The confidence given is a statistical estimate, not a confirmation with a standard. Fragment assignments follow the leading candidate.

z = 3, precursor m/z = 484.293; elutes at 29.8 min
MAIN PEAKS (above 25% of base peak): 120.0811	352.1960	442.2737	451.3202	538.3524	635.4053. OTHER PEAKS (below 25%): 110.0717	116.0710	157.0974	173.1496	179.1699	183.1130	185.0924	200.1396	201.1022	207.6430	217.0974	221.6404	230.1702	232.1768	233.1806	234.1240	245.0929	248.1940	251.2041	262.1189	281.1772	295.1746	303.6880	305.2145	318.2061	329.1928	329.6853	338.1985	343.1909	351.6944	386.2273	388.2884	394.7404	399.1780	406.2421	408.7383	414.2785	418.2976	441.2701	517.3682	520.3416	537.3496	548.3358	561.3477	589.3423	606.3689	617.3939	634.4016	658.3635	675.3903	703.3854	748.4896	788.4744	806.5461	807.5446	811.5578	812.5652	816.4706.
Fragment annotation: 442.2737 b1, 120.0811 Imm-F, 352.1960 b3(2+), 635.4053 y3, 538.3524 y2, 451.3202 y1, 221.6404 b1(2+), 703.3854 b3, 295.1746 b2(2+), 414.2785 a1, 589.3423 b2, 318.2061 y3(2+), 305.2145 intact tag, 262.1189 internal FN, 110.0717 Imm-H, 408.7383 b4(2+), 675.3903 a3, 561.3477 a2, 157.0974 internal PS-28, 788.4744 a4, 816.4706 b4, 748.4896 y4, 617.3939 y3-18, 520.3416 y2-18, 234.1240 internal FN-28, 343.1909 b3-18(2+), 185.0924 internal PS
What it could be: {"(tmtpro)-HFNLPSK(tmtpro)": "99%"}
Modifications: a TMTpro tag on the N-terminus and a TMTpro tag on K7; Elemental formula: C55[13C]14H109N13[15N]4O16; Theoretical neutral mass: 1449.8589 Da; Intensity explained: 80%; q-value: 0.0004; Protein: TBC1 domain family member 24 (TBC1D24, Q9ULP9); Location: 487-493; Taxon: Homo sapiens

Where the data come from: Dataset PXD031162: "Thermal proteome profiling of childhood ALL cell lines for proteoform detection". Taxonomy: Homo sapiens. Sample details: material: cells; health: childhood B cell precursor acute lymphoblastic leukemia; extract: soluble protein after heat treatment; fraction: 56. The digesting enzyme was trypsin. Mass spectrometer: Q Exactive HF. Fragmentation method: HCD.